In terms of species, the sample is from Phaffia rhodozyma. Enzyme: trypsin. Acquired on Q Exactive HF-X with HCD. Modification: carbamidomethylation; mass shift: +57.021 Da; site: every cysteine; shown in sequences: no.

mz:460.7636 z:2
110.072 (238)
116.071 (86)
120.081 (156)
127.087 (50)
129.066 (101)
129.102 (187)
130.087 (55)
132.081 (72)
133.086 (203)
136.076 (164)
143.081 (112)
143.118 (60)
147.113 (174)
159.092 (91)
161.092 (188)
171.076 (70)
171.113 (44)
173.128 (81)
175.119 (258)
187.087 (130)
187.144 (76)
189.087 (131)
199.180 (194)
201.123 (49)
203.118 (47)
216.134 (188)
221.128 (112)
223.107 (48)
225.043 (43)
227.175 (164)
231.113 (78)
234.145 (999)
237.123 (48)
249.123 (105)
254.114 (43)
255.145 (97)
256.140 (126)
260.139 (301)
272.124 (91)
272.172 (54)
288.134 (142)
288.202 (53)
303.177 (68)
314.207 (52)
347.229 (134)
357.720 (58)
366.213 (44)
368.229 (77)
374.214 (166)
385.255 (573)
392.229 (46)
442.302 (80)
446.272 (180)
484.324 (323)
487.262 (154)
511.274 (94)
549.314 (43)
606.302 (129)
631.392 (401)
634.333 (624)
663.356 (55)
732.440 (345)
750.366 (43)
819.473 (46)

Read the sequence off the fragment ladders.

From precursor m/z 460.7636 and charge 2+, the neutral mass comes to 919.513 Da.

Reading from the C-terminal end, the y series starts at water plus a proton (19.018):
y1 175.119: +156.101 = R
y2 288.202: +113.083 = L/I
y3 385.255: +97.053 = P
y4 484.324: +99.069 = V
y5 631.392: +147.068 = F
y6 732.440: +101.048 = T
y7 819.473: +87.033 = S
Remaining mass between the last y ion and MH+: 101.05 = T

We match the spectrum to TSTFVPLR, calculated mass 919.513 Da. The ladders do not distinguish L from I.

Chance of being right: 99%
Annotated peaks:
* 120.081 = immonium F
* 161.092 = a2
* 171.076 = b2-H2O
* 175.119 = y1
* 189.087 = b2
* 272.124 = b3-H2O
* 288.202 = y2
* 357.720 = y6-H2O 2+
* 368.229 = y3-NH3
* 385.255 = y3
* 484.324 = y4
* 631.392 = y5
* 732.440 = y6
* 819.473 = y7
Probably mixed in: LAHQVNLCSALR (3+, m/z 461.25): y4 446.272, b5 549.314, y5 606.302, b6 663.356